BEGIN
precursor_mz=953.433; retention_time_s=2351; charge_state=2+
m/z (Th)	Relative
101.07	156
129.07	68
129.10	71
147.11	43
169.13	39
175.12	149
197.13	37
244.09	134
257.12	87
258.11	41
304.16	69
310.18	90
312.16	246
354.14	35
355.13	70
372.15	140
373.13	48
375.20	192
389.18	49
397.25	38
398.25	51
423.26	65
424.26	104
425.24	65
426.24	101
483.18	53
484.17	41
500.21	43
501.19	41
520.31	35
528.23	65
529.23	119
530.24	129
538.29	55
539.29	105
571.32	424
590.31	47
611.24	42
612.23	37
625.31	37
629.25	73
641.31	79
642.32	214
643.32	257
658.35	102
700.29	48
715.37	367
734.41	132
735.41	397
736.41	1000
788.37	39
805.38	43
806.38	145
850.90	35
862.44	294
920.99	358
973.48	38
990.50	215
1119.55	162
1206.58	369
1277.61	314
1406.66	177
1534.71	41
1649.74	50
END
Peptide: GAQDQEASEQFGSPVAER
Probability correct: 99%
Runners-up: nothing close
Modified residues: none
Molecular formula: C78H120N24O32
Intensity explained: 49%
Marked peaks: 101.07: a2, 129.07: b2, 169.13: PV-CO internal, 175.12: y1, 197.13: PV internal, 244.09: QD internal, 257.12: b3, 258.11: QE internal, 304.16: y2, 354.14: b4-H2O, 355.13: b4-NH3, 372.15: b4, 373.13: DQE internal, 375.20: y3, 483.18: b5-NH3, 500.21: b5, 501.19: QDQE internal, 571.32: y5, 611.24: b6-H2O, 612.23: b6-NH3, 629.25: b6, 658.35: y6, 700.29: b7, 715.37: y7, 862.44: y8, 973.48: y9-NH3, 990.50: y9, 1119.55: y10, 1206.58: y11, 1277.61: y12, 1406.66: y13, 1534.71: y14, 1649.74: y15

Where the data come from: Sample from Homo sapiens. Ion dissociation was performed by HCD.